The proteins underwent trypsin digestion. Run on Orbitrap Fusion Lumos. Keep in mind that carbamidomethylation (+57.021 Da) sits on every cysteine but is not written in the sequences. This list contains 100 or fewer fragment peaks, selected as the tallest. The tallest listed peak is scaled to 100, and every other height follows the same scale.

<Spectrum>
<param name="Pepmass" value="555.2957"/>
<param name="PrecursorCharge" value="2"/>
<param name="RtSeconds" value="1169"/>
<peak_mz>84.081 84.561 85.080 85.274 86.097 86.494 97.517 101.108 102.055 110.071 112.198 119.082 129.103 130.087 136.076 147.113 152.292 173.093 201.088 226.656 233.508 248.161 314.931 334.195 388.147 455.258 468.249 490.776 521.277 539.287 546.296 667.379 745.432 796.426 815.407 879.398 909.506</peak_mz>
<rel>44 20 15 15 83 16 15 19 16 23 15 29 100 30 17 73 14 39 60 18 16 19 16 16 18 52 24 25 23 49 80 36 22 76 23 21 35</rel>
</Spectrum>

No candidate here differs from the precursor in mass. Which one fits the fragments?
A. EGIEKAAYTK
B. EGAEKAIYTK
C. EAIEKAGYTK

Answer: C
How many b and y ions does each candidate match? 3 for A, 3 for B and 11 for C.

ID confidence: 99%
Ion assignments: immonium K-17 (84.081) | immonium L/I (86.097) | immonium K (101.108) | a1 (102.055) | y1-18 (129.103) | y1-17 (130.087) | immonium Y (136.076) | y1 (147.113) | a2 (173.093) | b2 (201.088) | y2 (248.161) | y6^2 (334.195) | y8^2 (455.258) | y4 (468.249) | y9^2 (490.776) | y5-18 (521.277) | y5 (539.287) | precursor-18^2 (546.296) | y6 (667.379) | y7 (796.426) | y8 (909.506)